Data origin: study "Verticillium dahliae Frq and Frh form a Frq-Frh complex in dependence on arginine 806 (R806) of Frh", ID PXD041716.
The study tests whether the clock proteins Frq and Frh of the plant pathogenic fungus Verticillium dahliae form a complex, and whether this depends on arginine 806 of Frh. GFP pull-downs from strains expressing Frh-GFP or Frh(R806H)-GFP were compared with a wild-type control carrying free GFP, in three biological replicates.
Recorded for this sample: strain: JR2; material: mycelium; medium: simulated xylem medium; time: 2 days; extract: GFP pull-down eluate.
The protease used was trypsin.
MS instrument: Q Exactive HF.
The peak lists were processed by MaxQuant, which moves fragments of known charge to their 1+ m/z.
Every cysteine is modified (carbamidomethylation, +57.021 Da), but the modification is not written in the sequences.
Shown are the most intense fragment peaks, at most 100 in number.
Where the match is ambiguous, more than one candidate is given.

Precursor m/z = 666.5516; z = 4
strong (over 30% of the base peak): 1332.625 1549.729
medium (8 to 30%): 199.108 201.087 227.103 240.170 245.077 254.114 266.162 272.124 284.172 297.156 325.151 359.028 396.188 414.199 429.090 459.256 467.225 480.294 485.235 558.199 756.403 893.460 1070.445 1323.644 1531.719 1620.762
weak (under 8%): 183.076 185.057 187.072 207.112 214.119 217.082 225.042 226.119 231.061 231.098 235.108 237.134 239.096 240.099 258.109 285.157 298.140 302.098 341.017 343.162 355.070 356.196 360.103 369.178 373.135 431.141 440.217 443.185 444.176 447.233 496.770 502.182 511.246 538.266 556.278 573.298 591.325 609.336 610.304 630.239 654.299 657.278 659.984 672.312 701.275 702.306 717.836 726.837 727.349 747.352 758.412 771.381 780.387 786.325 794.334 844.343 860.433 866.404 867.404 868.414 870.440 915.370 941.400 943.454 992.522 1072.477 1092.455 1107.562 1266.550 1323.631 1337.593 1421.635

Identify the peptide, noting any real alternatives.
EAAAAAADDEQAPESEDVHFEPVHK (confident)

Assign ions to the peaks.
1549.729 y13
325.151 b4-H2O
396.188 b5-H2O
1620.762 y14
480.294 y4
756.403 y6
485.235 b6
1531.719 y13-H2O
893.460 y7
284.172 y2
467.225 b6-H2O
227.103 PE internal
414.199 b5
245.077 DE internal
272.124 b3
254.114 b3-H2O
199.108 PE-CO internal
201.087 b2
297.156 QAP internal
266.162 y2-H2O
556.278 b7
1323.631 y11
343.162 b4
214.119 AAA internal
258.109 EQ internal
373.135 DEQ internal
240.099 EQ-H2O internal
302.098 ADD internal
786.325 b9
360.103 DDE internal
285.157 AAAA internal
231.061 DD internal
609.336 y5
992.522 y8
717.836 y12-H2O²⁺
217.082 ES internal
496.770 y8²⁺
538.266 b7-H2O
1107.562 y9
866.404 y15-NH3²⁺
726.837 y12²⁺
183.076 b2-H2O
1092.455 b21²⁺
431.141 ADDE internal
298.140 APE internal
591.325 y5-H2O
237.134 VH internal
447.233 y7²⁺
915.370 b10
187.072 AD internal

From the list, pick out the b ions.
b2, b3, b4, b5, b6, b7, b9, b10 and b21.

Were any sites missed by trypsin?
Count: 0.

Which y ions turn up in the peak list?
y2, y4, y5, y6, y7, y8, y9, y11, y12, y13 and y14.

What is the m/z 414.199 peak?
The peak at m/z 414.199 is b5: the first 5 residues (EAAAA), charge 1+.